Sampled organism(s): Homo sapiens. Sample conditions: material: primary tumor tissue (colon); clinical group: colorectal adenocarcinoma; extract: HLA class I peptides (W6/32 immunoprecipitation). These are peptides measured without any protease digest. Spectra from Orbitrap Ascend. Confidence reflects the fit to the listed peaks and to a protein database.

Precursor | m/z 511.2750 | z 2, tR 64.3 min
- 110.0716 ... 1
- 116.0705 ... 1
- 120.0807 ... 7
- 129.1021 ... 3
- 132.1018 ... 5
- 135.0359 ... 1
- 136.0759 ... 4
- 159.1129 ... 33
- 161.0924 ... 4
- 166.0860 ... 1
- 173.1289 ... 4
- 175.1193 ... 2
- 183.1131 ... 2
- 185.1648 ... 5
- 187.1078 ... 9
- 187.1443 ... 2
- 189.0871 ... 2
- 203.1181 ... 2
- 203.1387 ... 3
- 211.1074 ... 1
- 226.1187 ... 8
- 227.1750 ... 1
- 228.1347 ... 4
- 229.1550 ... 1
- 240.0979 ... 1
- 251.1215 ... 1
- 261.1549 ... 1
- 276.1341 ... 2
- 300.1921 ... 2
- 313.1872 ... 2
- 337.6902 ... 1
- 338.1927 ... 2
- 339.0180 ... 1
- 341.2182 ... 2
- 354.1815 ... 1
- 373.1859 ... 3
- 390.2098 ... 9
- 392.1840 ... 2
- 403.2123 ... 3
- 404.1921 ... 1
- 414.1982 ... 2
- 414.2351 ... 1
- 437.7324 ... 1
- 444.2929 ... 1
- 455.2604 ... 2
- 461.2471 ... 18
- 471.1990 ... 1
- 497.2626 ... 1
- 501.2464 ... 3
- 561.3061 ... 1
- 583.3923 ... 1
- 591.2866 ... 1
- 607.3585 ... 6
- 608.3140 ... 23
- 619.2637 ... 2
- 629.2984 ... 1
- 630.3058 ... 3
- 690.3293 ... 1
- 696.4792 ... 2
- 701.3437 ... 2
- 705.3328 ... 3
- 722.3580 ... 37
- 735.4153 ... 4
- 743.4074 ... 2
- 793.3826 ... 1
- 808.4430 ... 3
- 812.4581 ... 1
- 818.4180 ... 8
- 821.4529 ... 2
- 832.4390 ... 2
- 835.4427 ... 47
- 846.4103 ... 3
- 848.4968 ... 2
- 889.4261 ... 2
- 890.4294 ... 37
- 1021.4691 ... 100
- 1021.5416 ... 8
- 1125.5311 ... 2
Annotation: 175.12 -> y1; 390.21 -> y3; 461.25 -> y4; 608.31 -> y5; 722.36 -> y6; 835.44 -> y7; 187.11 -> b2; 300.19 -> b3; 414.24 -> b4; 561.31 -> b5; 373.19 -> y3-NH3; 591.29 -> y5-NH3; 705.33 -> y6-NH3; 818.42 -> y7-NH3; 159.11 -> a2; 1021.54 -> precursor; 228.13 -> LN internal; 120.08 -> Imm-F
Match: SVLNFATNR 99%
PTMs: none; Mass error: +0.2 ppm; Share of listed intensity explained: 45%; Bond coverage: 6 of 8; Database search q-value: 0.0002; Source protein: Nuclear pore membrane glycoprotein 210 (NUP210, Q8TEM1); Position in protein: 1421-1429; Species: Homo sapiens; Stretches of unproven order: S1-V2, T7-N8
Likely also present: ATLQYIVGR, charge 2, m/z 510.80; its peaks: 444.29 -> y4; 607.36 -> y5; 735.42 -> y6; 848.50 -> y7